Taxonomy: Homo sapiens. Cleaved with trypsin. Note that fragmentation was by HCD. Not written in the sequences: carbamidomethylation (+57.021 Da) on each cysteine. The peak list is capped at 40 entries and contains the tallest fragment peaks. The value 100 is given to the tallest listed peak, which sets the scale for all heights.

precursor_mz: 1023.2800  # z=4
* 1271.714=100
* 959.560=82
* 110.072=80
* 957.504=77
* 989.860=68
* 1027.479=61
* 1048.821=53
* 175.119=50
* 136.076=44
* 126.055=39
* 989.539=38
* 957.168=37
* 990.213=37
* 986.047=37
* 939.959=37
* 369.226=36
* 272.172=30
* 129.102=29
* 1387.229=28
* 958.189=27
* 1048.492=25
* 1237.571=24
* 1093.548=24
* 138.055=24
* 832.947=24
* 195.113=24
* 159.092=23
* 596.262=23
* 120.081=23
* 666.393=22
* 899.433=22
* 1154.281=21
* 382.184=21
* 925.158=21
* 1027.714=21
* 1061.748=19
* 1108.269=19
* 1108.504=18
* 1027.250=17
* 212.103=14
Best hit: GQTSYSTTSLPPPPPSHPASQPPLPASHPSQPPVPSLPPR as its M+1 isotope (60%)
Precursor neutral mass: 4089.091 Da (M+1 peak)
Assigned peaks: 1271.714: y12, 959.560: y9, 110.072: immonium H, 957.504: y28^3 M+1, 175.119: y1, 136.076: immonium Y, 989.539: y29^3, 957.168: y28^3, 986.047: y19^2, 369.226: y3, 272.172: y2, 666.393: y6